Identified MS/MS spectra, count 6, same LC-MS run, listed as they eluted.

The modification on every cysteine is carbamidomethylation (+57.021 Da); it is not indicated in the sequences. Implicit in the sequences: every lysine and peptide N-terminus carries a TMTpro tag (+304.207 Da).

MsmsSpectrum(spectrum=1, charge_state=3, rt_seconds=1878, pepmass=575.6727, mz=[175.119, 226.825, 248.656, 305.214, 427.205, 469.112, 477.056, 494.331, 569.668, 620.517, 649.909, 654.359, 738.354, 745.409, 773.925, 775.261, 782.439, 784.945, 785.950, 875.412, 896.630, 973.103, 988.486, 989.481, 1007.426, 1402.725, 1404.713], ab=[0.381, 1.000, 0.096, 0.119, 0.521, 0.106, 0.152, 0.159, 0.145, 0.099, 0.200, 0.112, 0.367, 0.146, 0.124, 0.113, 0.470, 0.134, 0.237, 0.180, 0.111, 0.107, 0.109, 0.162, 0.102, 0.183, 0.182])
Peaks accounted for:
- 175.119: y1
- 305.214: tag ion
- 427.205: y3
- 494.331: b3++
- 569.668: precursor-H2O+++
- 649.909: b6++
- 654.359: y8++
- 738.354: y6
- 875.412: y7
Peptide call: LKHPVDHDR 99%
PTMs: only the fixed ones

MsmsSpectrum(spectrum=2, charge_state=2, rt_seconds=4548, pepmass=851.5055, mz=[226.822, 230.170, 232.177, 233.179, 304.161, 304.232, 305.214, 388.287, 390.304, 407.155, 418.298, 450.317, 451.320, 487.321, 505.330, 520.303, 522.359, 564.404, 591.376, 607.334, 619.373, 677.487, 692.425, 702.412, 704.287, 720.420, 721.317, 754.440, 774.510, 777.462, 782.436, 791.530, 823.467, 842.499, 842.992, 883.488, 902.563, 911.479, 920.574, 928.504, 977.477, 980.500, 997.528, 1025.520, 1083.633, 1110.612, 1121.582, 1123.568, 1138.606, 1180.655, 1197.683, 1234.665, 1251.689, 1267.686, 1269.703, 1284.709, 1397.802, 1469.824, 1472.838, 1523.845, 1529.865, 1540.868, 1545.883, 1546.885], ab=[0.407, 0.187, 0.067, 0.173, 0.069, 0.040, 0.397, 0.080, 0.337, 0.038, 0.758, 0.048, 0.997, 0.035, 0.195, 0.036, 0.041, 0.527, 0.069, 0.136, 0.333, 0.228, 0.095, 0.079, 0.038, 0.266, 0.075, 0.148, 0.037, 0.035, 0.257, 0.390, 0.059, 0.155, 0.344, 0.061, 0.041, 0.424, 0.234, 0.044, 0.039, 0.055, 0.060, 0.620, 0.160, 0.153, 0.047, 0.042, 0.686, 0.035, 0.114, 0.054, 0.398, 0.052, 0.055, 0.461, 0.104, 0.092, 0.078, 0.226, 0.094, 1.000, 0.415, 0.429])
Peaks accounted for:
- 305.214: tag ion
- 390.304: a1
- 407.155: int NYE
- 418.298: b1
- 451.320: y1
- 487.321: b2-H2O
- 505.330: b2
- 564.404: y2
- 591.376: a3
- 619.373: b3
- 677.487: y3
- 754.440: a4
- 774.510: y4-NH3
- 782.436: b4
- 791.530: y4
- 842.499: precursor-H2O++
- 842.992: precursor-NH3++
- 883.488: a5
- 902.563: y5-H2O
- 911.479: b5
- 920.574: y5
- 997.528: a6
- 1025.520: b6
- 1083.633: y6
- 1110.612: a7
- 1121.582: b7-NH3
- 1138.606: b7
- 1180.655: y7-NH3
- 1197.683: y7
- 1234.665: b8-NH3
- 1251.689: b8
- 1267.686: y8-NH3
- 1284.709: y8
Peptide call: ISNYENLLK 99%
PTMs: only the fixed ones

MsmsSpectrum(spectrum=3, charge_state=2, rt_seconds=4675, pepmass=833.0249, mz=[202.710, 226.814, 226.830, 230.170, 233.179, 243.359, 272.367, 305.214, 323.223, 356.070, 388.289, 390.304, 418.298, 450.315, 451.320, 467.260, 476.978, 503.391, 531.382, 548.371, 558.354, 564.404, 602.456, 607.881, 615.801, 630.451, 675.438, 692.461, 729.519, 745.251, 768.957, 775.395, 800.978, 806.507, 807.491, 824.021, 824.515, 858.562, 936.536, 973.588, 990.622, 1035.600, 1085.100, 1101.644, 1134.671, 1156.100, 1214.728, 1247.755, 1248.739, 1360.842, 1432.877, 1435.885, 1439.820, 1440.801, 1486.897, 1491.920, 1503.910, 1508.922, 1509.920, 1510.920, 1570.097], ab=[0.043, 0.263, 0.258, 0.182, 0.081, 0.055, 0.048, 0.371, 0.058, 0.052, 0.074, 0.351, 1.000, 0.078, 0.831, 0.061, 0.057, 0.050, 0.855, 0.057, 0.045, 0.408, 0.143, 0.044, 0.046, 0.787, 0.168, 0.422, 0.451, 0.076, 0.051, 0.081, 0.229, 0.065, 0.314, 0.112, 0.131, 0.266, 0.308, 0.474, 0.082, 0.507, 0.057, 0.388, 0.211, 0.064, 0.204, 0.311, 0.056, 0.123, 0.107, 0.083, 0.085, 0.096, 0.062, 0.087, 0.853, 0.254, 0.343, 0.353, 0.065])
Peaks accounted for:
- 305.214: tag ion
- 390.304: a1
- 418.298: b1
- 451.320: y1
- 503.391: a2
- 531.382: b2
- 564.404: y2
- 602.456: a3
- 630.451: b3
- 675.438: y3-NH3
- 692.461: y3
- 729.519: b4
- 807.491: y4
- 824.021: precursor-H2O++
- 824.515: precursor-NH3++
- 858.562: b5
- 936.536: y5
- 973.588: b6
- 1035.600: y6
- 1101.644: b7
- 1134.671: y7
- 1214.728: b8
- 1247.755: y8
Peptide call: ILVVEDQIK 99%
PTMs: only the fixed ones

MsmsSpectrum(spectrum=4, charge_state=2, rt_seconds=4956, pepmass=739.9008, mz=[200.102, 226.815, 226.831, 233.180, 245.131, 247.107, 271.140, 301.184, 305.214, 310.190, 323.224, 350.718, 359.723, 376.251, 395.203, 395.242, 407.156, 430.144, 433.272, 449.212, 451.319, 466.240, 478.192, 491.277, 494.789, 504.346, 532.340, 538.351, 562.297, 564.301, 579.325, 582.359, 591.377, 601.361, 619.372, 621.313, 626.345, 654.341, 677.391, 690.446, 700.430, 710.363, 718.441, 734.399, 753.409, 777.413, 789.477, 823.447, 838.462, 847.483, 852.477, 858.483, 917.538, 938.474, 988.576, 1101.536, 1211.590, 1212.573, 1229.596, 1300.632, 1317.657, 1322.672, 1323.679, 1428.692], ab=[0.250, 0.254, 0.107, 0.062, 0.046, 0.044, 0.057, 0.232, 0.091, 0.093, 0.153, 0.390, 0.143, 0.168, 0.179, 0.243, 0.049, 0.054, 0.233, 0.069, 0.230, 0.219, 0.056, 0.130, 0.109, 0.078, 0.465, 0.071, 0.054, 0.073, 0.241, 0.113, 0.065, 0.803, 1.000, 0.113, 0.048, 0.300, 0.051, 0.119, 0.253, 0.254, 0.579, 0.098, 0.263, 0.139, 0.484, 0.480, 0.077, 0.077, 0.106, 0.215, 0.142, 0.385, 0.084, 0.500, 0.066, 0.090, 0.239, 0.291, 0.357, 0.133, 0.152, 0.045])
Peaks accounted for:
- 305.214: tag ion
- 621.313: b3
- 734.399: b4
- 847.483: b5
- 858.483: y6
Peptide call: NSDIIFYFR 90%
PTMs: only the fixed ones
Another precursor seems to contribute: AGVSVAQAQYDLMLAGYR [z=3] - y3 395.203, b2 433.272, y4 466.240, b3 532.340, y5 579.325, b4 619.372, y6 710.363, b5 718.441, b6 789.477, y7 823.447, b7 917.538, y8 938.474, b8 988.576, y9 1101.536, y10 1229.596, y11 1300.632, y12 1428.692

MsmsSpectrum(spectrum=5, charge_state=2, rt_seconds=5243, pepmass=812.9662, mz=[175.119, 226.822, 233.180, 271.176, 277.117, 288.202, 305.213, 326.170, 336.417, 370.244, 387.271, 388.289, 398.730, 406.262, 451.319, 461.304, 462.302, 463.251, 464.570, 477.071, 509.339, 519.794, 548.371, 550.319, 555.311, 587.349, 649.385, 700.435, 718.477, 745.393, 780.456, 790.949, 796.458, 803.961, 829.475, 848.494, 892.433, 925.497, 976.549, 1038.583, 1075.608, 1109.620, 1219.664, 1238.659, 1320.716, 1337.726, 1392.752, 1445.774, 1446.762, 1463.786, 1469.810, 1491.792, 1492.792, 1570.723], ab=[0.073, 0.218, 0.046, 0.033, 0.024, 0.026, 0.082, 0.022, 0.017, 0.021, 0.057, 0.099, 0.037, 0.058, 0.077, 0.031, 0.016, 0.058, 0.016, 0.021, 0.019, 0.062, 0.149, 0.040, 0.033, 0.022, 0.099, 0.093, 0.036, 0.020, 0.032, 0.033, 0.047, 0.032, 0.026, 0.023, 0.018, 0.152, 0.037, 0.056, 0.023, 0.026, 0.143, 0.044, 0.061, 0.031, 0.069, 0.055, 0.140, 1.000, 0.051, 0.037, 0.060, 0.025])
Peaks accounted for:
- 175.119: y1
- 271.176: y2-NH3
- 288.202: y2
- 305.213: tag ion
- 370.244: y3-NH3
- 387.271: y3
- 406.262: b1
- 550.319: b3
- 587.349: y5
- 649.385: b4
- 700.435: y6
- 796.458: b5
- 803.961: precursor-H2O++
- 829.475: y7
- 925.497: b6
- 976.549: y8
- 1038.583: b7
- 1075.608: y9
- 1109.620: b8
- 1219.664: y11
- 1238.659: b9
- 1337.726: b10
Peptide call: TGSVFEIAEVLR 99%
PTMs: only the fixed ones

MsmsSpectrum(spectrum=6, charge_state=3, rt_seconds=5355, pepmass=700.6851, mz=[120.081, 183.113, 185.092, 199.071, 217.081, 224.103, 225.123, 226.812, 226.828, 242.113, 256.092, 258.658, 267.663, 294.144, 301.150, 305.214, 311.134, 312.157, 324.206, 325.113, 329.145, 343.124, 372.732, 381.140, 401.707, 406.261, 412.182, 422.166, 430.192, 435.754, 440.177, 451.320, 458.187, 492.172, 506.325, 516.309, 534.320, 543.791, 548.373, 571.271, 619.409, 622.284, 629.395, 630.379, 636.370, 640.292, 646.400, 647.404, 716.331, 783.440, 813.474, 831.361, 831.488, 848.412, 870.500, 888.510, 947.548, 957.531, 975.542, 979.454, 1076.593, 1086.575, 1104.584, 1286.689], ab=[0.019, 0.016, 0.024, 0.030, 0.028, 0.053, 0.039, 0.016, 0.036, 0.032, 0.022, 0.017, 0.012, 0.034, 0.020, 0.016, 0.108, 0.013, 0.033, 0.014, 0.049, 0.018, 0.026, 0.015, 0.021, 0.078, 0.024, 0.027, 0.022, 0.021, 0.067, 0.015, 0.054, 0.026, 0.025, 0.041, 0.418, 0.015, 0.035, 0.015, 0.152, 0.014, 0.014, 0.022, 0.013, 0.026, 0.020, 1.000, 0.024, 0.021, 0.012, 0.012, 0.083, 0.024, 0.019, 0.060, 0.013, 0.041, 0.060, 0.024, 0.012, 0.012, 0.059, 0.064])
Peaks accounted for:
- 120.081: imm F
- 305.214: tag ion
- 636.370: b3
- 716.331: y7
- 783.440: b4
- 831.361: y8
Peptide call: MVTFIEIMDGPNEGSR 90%
PTMs: only the fixed ones

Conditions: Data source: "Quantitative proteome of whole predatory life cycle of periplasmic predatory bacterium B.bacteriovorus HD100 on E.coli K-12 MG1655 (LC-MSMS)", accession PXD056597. Source organism: Bdellovibrio bacteriovorus HD100. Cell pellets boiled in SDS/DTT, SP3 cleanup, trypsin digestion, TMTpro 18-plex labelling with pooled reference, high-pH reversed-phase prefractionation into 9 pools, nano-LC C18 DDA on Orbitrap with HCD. Experimental condition: strain: HD100 and K-12 MG1655; material: cell pellet; genotype: wild type; medium: Ca/HEPES buffer. Proteins were proteolysed with trypsin. The instrument was Orbitrap Fusion Lumos.